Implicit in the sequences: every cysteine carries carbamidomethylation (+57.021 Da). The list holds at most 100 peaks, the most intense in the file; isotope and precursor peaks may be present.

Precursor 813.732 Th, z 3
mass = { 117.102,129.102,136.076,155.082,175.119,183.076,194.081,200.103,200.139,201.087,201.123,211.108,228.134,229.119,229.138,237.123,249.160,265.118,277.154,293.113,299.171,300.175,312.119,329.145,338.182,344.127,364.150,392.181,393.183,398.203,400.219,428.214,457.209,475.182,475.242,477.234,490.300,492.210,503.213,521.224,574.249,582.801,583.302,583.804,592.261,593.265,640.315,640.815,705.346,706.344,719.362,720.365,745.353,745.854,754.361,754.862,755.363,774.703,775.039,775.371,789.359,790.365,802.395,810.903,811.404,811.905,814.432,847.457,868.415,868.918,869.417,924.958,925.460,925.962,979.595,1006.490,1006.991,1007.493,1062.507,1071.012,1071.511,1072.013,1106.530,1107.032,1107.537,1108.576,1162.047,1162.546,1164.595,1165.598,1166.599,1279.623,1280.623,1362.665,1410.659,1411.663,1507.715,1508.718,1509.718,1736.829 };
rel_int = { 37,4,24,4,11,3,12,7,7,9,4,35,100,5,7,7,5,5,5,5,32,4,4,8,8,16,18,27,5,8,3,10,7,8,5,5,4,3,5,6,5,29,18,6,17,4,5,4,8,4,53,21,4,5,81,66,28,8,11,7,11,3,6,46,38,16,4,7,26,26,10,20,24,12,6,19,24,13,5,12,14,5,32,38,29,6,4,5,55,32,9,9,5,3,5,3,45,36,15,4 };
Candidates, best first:
1. VQAEYLDLPMDGPYKPFHYR (prob. 99%)
Modifications: none; Chemical formula: C114H163N27O31S; Matched intensity: 88%; Bonds covered: 15 of 19; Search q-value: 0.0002; Order taken from the database: V1-Q2, G12-Y14, P16-F17
Assigned peaks:
| m/z | ion |
|---|---|
| 175.119 | y1 |
| 338.182 | y2 |
| 475.242 | y3 |
| 719.362 | y5 |
| 847.457 | y6 |
| 1164.595 | y9 |
| 582.801 | y9++ |
| 1279.623 | y10 |
| 640.315 | y10++ |
| 1410.659 | y11 |
| 1507.715 | y12 |
| 754.361 | y12++ |
| 810.903 | y13++ |
| 868.415 | y14++ |
| 924.958 | y15++ |
| 1006.490 | y16++ |
| 1071.012 | y17++ |
| 1106.530 | y18++ |
| 228.134 | b2 |
| 299.171 | b3 |
| 428.214 | b4 |
| 745.353 | y12-H2O++ |
| 745.854 | y12-NH3++ |
| 802.395 | y13-NH3++ |
| 1062.507 | y17-NH3++ |
| 1162.047 | y19-NH3++ |
| 211.108 | b2-NH3 |
| 574.249 | b5-NH3 |
| 200.139 | a2 |
| 400.219 | a4 |
| 155.082 | internal GP |
| 183.076 | internal AE-H2O |
| 200.103 | internal QA |
| 201.087 | internal AE |
| 201.123 | internal LD-CO |
| 229.119 | internal LD |
| 249.160 | internal YL-CO |
| 265.118 | internal EY-CO |
| 277.154 | internal YL |
| 293.113 | internal EY |
| 329.145 | internal QAE |
| 344.127 | internal PMD |
| 364.150 | internal AEY |
| 392.181 | internal YLD |
| 457.209 | internal DLPM |
| 477.234 | internal AEYL |
| 492.210 | internal QAEY |
| 521.224 | internal EYLD |
| 136.076 | immonium Y |
| 229.138 | b2 isotope |
| 300.175 | b3 isotope |
| 393.183 | internal YLD isotope |
| 583.302 | y9++ isotope |
| 583.804 | y9++ 2nd isotope |
| 640.815 | y10++ isotope |
| 720.365 | y5 isotope |
| 754.862 | y12++ isotope |
| 755.363 | y12++ 2nd isotope |
| 811.404 | y13++ isotope |
| 811.905 | y13++ 2nd isotope |
| 868.918 | y14++ isotope |
| 869.417 | y14++ 2nd isotope |
| 925.460 | y15++ isotope |
| 925.962 | y15++ 2nd isotope |
| 1006.991 | y16++ isotope |
| 1007.493 | y16++ 2nd isotope |
| 1071.511 | y17++ isotope |
| 1072.013 | y17++ 2nd isotope |
| 1107.032 | y18++ isotope |
| 1107.537 | y18++ 2nd isotope |
| 1162.546 | y19-NH3++ isotope |
| 1165.598 | y9 isotope |
| 1166.599 | y9 2nd isotope |
| 1280.623 | y10 isotope |
| 1411.663 | y11 isotope |
| 1508.718 | y12 isotope |
| 1509.718 | y12 2nd isotope |

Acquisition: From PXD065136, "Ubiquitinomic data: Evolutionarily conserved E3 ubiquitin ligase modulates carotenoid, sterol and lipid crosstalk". The sample was sourced from Phaffia rhodozyma. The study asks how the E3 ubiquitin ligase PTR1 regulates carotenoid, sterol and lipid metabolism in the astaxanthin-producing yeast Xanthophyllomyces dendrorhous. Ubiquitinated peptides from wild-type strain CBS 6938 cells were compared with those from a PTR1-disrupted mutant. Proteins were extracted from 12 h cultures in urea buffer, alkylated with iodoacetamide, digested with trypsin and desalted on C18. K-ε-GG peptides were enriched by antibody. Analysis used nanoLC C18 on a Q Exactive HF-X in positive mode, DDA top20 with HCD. Sample details: strain: CBS 6938; material: cells; time: 12 h culture; extract: K-ε-GG ubiquitin remnant peptide enrichment. Peptides were generated by digestion with trypsin. Measured on Q Exactive HF-X (HCD).